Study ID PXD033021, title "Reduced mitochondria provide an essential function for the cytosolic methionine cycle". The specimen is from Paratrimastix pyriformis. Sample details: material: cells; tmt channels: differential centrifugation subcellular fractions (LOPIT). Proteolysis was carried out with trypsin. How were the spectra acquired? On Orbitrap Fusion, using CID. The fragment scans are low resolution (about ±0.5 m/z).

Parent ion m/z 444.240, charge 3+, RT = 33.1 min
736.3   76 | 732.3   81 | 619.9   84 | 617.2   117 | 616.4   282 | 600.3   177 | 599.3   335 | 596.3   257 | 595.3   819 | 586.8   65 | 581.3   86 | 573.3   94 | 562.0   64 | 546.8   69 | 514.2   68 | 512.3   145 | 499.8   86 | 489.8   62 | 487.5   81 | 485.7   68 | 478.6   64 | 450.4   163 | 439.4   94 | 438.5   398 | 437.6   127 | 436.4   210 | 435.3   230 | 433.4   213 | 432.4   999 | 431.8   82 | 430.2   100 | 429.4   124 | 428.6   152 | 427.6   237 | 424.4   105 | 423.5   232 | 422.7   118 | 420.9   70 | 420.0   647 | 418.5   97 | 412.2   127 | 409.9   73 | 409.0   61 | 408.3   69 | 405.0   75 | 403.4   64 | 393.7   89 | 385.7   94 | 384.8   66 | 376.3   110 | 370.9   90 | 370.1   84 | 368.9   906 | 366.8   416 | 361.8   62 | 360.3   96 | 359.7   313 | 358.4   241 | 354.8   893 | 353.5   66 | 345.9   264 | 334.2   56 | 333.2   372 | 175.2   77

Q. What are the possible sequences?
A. [TMT6plex]-QPGSHYVGTR, 0.99

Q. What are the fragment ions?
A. 175.2 is y_1, 333.2 is y_3, 432.4 is y_4, 595.3 is y_5, 732.3 is y_6, 366.8 is y_6++, 487.5 is y_9++, 512.3 is b_3, 599.3 is b_4, 736.3 is b_5, 368.9 is b_5++, 450.4 is b_6++, 499.8 is b_7++, 581.3 is b_4-H2O, 359.7 is b_5-H2O++, 438.5 is precursor-H2O+++, 433.4 is y_4 isotope, 596.3 is y_5 isotope, 600.3 is b_4 isotope